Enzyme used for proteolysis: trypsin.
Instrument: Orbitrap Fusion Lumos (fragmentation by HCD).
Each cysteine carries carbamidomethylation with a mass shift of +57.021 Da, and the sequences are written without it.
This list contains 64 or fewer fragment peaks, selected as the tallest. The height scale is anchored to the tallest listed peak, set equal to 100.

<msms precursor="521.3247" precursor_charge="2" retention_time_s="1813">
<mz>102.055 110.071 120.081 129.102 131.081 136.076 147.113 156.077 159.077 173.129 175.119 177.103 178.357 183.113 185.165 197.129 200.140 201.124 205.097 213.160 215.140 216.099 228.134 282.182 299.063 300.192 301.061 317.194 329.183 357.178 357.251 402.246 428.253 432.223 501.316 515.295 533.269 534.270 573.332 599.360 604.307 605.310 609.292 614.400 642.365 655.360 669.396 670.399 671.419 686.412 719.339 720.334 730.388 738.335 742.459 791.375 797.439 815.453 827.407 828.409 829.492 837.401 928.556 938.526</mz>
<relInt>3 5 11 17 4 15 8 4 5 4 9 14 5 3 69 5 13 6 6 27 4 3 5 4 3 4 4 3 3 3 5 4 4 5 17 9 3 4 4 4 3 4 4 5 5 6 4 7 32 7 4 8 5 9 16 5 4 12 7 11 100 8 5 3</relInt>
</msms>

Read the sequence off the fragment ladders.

Neutral mass 1040.635 Da (precursor m/z 521.3247, 2+).

y series, read from the C-terminus, beginning at water plus a proton (19.018):
y1 175.119: +156.101 = R
y3 402.246: +227.127 = tentatively A + R, or L/I + N, or Q + V, order unknown
y4 501.316: +99.070 = V
y5 614.400: +113.084 = L/I
y6 671.419: +57.019 = G
y7 742.459: +71.040 = A
y8 829.492: +87.033 = S
y9 928.556: +99.064 = V
MH+ minus the last y ion: 113.09 = L/I

b ions in order from the N-terminus, measured from a proton (1.007):
b2 213.160: +212.153 = tentatively L/I + V, order unknown
b3 300.192: +87.032 = S
b 428.253: +128.061 = tentatively Q, or A + G, order unknown

What the steps support is LVSAGLV{227.127}R; they leave the rest open. I and L are not distinguished.

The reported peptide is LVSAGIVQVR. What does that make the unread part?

227.127: QV, 227.127 by calculation
Peptide mass: 1040.634 Da (calculated).

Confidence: confident
Labelled peaks: 175.119 y1 +R | 402.246 y3 +QV | 501.316 y4 +V | 614.400 y5 +I | 671.419 y6 +G | 742.459 y7 +A | 829.492 y8 +S | 928.556 y9 +V | 213.160 b2 +LV | 300.192 b3 +S | 428.253 b5 +AG | 282.182 b3-H2O | 185.165 a2 | 131.081 int(SA-CO) | 159.077 int(SA) | 216.099 int(SAG) | 228.134 int(VQ) | 329.183 int(SAGI)
Likely interfering peptide: KADIGIAVADATDAAR (3+), giving 200.140 b2 | 317.194 y3 | 432.223 y4 | 533.269 y5 | 604.307 y6 | 669.396 b7